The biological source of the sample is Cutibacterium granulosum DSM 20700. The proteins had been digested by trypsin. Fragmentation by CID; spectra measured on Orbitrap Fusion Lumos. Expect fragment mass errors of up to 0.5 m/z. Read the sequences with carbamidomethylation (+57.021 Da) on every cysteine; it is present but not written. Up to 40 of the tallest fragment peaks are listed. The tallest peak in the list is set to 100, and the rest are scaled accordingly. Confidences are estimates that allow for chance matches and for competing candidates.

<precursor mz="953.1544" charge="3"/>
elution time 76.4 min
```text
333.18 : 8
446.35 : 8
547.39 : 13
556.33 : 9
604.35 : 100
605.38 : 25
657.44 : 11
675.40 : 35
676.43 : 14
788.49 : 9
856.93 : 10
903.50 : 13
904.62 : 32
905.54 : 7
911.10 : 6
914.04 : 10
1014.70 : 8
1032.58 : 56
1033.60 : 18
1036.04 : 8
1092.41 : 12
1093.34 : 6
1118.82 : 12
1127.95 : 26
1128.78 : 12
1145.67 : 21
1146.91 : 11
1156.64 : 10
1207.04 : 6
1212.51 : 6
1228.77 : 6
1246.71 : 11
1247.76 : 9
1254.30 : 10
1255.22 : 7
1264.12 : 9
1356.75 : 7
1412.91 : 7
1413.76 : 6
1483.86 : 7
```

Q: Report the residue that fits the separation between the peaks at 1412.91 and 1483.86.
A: Here the gap is 70.95, a match for alanine (A) with its residue mass of 71.04.

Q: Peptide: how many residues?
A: It contains 28 residues.

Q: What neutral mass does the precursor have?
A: 2856.441 Da, the result of (m/z minus 1.00728) times 3.

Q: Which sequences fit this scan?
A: DAAAQVQLDDGKTVAQTLEDLAGTIGEK [firm]

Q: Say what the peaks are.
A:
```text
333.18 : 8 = y3
446.35 : 8 = y4
547.39 : 13 = y5
556.33 : 9 = b6
604.35 : 100 = y6
605.38 : 25 = y6 isotope
657.44 : 11 = y7-H2O or b13++
675.40 : 35 = y7
676.43 : 14 = y7 isotope
788.49 : 9 = y8
856.93 : 10 = b17++
903.50 : 13 = y9
904.62 : 32 = b18-H2O++
905.54 : 7 = n/a
911.10 : 6 = n/a
914.04 : 10 = n/a
1014.70 : 8 = y10-H2O
1032.58 : 56 = y10
1033.60 : 18 = y10 isotope
1036.04 : 8 = n/a
1092.41 : 12 = b21++
1093.34 : 6 = n/a
1118.82 : 12 = b22-H2O++
1127.95 : 26 = b22++
1128.78 : 12 = n/a
1145.67 : 21 = y11
1146.91 : 11 = n/a
1156.64 : 10 = n/a
1207.04 : 6 = b24++
1212.51 : 6 = b12
1228.77 : 6 = y12-H2O
1246.71 : 11 = y12
1247.76 : 9 = y12 isotope
1254.30 : 10 = b25-H2O++
1255.22 : 7 = n/a
1264.12 : 9 = n/a
1356.75 : 7 = n/a
1412.91 : 7 = b14
1413.76 : 6 = b14 isotope
1483.86 : 7 = b15
```

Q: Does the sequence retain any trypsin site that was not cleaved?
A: n = 1; after K12.